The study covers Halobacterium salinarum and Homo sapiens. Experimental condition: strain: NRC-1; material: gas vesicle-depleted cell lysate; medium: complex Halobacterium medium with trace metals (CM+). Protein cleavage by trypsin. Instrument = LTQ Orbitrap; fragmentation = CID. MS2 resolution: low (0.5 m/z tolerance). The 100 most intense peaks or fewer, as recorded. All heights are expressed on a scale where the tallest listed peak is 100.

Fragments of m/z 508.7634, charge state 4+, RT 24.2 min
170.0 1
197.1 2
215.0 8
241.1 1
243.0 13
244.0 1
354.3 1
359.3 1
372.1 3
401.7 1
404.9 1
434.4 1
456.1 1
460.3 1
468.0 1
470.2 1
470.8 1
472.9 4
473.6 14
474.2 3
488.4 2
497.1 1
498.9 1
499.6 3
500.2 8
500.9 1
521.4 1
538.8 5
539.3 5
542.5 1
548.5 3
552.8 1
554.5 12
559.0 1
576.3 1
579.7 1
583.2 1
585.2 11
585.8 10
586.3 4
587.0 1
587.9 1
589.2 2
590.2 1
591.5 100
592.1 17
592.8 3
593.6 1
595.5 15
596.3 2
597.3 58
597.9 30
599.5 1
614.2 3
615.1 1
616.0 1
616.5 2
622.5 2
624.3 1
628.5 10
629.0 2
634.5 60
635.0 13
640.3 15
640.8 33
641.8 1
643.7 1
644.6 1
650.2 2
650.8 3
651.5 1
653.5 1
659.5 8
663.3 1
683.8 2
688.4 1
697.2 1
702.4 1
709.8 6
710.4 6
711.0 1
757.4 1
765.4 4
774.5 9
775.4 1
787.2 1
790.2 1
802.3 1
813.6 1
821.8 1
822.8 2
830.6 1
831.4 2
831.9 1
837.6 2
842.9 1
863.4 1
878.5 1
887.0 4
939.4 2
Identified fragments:
mz,ion
488.4,y4+
595.5,y10++
659.5,y11++
709.8,y12++
473.6,y12+++
774.5,y13++
554.5,y14+++
597.3,y15+++
372.1,b3+
614.2,b5+
837.6,b14++
765.4,y13-H2O++
634.5,y16-H2O+++
215.0,a2+
591.5,y15-H2O+++ or b15+++
615.1,b5+ isotope
Likeliest peptide: IEELETQLHHGEQEVIK (99%)
Modifications: none; Theoretical neutral mass: 2031.0273 Da; Error: -1.4 ppm; Matched intensity: 53%; Bonds covered: 8 of 16; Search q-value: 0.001; Source protein: Uncharacterized protein (VNG_0207H, Q9HSI9); Order not fixed by the main ion series: I1-E2, L8-Q13, V15-K17